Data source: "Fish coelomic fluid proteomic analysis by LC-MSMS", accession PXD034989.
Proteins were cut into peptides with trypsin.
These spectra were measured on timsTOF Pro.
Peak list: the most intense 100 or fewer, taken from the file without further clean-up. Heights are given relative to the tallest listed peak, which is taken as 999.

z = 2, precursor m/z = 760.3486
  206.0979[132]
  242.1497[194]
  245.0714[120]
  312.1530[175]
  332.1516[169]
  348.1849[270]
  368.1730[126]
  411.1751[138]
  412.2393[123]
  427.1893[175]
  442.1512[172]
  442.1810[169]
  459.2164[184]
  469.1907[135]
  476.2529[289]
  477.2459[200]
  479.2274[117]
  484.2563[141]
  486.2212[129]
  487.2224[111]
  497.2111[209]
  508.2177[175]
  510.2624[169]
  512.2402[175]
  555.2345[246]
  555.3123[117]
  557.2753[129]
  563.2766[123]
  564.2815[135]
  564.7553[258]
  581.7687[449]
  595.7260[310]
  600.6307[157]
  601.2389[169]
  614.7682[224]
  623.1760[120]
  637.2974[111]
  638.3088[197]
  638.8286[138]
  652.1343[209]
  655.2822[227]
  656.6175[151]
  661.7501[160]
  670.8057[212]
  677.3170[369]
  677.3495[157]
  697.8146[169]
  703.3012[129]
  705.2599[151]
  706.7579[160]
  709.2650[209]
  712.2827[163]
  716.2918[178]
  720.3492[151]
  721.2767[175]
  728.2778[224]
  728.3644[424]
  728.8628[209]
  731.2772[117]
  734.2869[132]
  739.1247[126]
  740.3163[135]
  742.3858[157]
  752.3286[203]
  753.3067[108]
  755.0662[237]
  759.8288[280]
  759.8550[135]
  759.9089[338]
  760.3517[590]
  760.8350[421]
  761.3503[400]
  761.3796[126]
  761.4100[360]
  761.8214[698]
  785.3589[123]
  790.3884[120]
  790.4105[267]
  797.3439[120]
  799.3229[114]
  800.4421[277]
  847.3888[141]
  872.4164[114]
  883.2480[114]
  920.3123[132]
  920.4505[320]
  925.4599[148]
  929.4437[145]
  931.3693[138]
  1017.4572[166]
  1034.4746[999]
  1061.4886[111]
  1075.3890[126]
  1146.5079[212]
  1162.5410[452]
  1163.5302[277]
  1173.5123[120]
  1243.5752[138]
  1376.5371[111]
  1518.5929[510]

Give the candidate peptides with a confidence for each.
DELQDEINSQNSK (confidence 99%)

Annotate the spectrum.
y3 (348.1849) | y4 (476.2529) | y5 (563.2766) | y6 (677.3170) | y7 (790.4105) | y9 (1034.4746) | y10 (1162.5410) | y10²⁺ (581.7687) | y11²⁺ (638.3088) | b2 (245.0714) | b4 (486.2212) | b5 (601.2389) | y4-NH3 (459.2164) | y9-NH3 (1017.4572) | b4-NH3 (469.1907) | b6-H2O (712.2827)

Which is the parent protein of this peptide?
Myosin, heavy chain 9a, non-muscle (A0A8C1P214, Cyprinus carpio), residues 1714 to 1726 (other genes whose proteins hold it: 5).

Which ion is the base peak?
m/z 1034.4746: y9, the last 9 residues (DEINSQNSK), charge 1+.